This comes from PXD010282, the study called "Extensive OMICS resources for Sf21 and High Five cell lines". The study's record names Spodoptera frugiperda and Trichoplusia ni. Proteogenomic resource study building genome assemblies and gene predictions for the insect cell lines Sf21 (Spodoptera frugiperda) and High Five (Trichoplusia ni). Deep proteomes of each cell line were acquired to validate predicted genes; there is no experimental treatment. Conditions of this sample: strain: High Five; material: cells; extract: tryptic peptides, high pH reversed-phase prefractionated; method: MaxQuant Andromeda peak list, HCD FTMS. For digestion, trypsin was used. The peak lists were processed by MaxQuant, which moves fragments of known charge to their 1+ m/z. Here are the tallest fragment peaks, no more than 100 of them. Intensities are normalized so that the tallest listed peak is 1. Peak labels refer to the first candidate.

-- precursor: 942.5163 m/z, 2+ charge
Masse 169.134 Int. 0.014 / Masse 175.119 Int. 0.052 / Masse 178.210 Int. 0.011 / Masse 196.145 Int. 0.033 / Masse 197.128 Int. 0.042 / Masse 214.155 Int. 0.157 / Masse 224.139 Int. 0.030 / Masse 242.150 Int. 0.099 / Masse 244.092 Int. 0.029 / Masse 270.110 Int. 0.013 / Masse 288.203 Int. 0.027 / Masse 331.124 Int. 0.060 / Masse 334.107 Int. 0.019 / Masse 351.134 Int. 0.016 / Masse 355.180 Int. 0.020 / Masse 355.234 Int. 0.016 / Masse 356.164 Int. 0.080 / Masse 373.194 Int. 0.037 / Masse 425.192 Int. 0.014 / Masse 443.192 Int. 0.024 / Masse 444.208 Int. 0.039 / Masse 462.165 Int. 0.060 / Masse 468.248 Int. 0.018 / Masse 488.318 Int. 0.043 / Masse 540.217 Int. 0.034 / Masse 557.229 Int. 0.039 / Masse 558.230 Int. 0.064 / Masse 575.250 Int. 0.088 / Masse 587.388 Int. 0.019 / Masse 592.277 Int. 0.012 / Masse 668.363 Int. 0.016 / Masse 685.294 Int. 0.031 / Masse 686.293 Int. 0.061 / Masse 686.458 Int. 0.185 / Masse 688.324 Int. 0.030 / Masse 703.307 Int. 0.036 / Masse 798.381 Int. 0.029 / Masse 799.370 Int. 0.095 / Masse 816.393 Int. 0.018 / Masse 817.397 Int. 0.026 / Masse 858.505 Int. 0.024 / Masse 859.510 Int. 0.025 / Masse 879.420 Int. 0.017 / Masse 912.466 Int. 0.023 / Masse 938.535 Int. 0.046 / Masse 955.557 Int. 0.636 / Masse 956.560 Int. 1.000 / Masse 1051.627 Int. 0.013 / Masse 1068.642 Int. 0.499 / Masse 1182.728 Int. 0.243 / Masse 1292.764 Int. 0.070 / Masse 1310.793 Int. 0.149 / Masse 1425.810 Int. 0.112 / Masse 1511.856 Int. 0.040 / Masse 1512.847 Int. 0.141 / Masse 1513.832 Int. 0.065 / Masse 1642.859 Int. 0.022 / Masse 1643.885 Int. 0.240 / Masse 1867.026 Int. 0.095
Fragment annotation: 175.119 y1, 288.203 y2, 488.318 y4, 587.388 y5, 686.458 y6, 858.505 y8, 955.557 y9, 1068.642 y10, 1511.856 y14, 242.150 b2, 373.194 b3, 575.250 b5, 703.307 b6, 816.393 b7, 938.535 y9-NH3, 1292.764 y12-NH3, 224.139 b2-H2O, 355.180 b3-H2O, 356.164 b3-NH3, 443.192 b4-NH3, 685.294 b6-H2O, 798.381 b7-H2O, 799.370 b7-NH3, 214.155 a2, 244.092 internal DQ, 270.110 internal PGD, 331.124 internal SDQ, 334.107 internal MSD, 355.234 internal QLL, 444.208 internal SDQL, 462.165 internal MSDQ, 468.248 internal PGDVV, 859.510 y8 13C
Rank 1: QIMSDQLLPGDVVSLIR, 99%
Mods: none; Matched intensity: 51%; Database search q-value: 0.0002